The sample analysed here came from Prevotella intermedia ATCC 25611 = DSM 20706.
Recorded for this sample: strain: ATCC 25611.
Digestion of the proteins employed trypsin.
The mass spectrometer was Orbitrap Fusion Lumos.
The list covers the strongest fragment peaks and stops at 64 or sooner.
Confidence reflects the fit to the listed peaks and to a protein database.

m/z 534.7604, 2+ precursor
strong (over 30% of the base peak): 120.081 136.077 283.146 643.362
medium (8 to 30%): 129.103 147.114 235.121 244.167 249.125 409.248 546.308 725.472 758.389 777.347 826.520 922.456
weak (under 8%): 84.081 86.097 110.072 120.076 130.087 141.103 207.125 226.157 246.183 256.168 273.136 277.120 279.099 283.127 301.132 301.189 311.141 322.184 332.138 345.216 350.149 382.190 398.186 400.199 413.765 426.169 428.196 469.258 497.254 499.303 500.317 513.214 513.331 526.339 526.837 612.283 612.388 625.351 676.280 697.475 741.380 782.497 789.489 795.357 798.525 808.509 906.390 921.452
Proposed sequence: FYDPHYVK [very high, 99%]
Molecular formula: C53H69N11O13; Precursor mass error: -1.3 ppm; Share of listed intensity explained: 66%; Bond coverage: 7 of 7; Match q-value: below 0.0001; Protein: Aminomethyltransferase (gcvT, A0A246ET92)
Ions assigned: 84.081 (imm K-NH3), 110.072 (imm H), 120.081 (imm F), 129.103 (y1-H2O), 130.087 (y1-NH3), 136.077 (imm Y), 147.114 (y1), 207.125 (internal-PH-CO), 235.121 (internal-PH), 246.183 (y2), 273.136 (internal-HY-CO), 279.099 (internal-YD), 283.146 (a2), 301.132 (internal-HY), 311.141 (b2), 322.184 (y5(2+)), 350.149 (internal-DPH), 398.186 (internal-PHY), 400.199 (internal-HYV), 409.248 (y3), 426.169 (b3), 497.254 (internal-PHYV), 513.214 (internal-YDPH), 546.308 (y4), 643.362 (y5), 758.389 (y6), 921.452 (y7)
Another precursor seems to contribute: RTQIIITPK (2+, m/z 535.34): 244.167 (y2), 345.216 (y3), 499.303 (b4), 612.388 (b5), 725.472 (b6), 826.520 (b7)